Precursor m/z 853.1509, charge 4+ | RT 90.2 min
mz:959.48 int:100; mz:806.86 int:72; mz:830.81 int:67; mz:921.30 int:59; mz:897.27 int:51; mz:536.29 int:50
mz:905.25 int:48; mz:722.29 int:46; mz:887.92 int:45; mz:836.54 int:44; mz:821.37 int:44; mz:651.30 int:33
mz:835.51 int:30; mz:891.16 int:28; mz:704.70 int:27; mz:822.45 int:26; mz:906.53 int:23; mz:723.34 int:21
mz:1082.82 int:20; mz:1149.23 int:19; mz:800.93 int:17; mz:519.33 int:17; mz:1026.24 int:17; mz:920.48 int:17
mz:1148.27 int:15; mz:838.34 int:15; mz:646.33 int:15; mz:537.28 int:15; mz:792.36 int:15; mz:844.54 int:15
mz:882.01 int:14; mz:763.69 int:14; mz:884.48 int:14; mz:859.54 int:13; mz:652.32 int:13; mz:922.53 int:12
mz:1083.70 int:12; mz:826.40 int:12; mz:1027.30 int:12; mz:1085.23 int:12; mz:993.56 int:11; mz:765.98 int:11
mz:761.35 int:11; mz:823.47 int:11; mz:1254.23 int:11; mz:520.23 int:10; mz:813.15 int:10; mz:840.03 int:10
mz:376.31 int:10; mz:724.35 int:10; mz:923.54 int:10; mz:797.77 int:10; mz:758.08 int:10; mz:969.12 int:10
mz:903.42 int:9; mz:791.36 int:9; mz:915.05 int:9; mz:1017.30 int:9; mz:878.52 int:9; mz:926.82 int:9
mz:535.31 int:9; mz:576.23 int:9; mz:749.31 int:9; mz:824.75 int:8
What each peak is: 536.29 y2; 722.29 y4; 821.37 b14^2+; 651.30 y3; 835.51 y5; 723.34 y4 M+1; 1082.82 y17^2+; 519.33 b3; 1026.24 y16^2+; 1148.27 y18^2+; 537.28 y2 M+1; 652.32 y3 M+1; 993.56 y7; 761.35 b6; 376.31 y1; 576.23 b4
Candidates, best first:
1) [TMT6plex]-AAFGQGSGPIMLDEVQC[Carbamidomethyl]TGTEASLADC[Carbamidomethyl]K[TMT6plex] with a calcium ion in place of two protons (+37.947 Da); the site is not settled | 90%
Protein: Galectin-3-binding protein (LGALS3BP, Q08380)
Position in protein: 77-104
Species: Homo sapiens
Observed mass: 3408.574 Da

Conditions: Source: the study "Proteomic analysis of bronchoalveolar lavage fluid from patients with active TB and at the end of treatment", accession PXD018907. The sample was obtained from Homo sapiens. Experimental condition: material: bronchoalveolar lavage fluid supernatant; mixed groups: active TB pretreatment and end of treatment in one TMT set; extract: albumin and IgG depleted, C18 StageTip fractionated peptides; fraction: fraction 5. The sample was digested using trypsin. Instrument = Orbitrap Fusion Lumos; fragmentation = CID. MS2 resolution: low (0.5 m/z tolerance).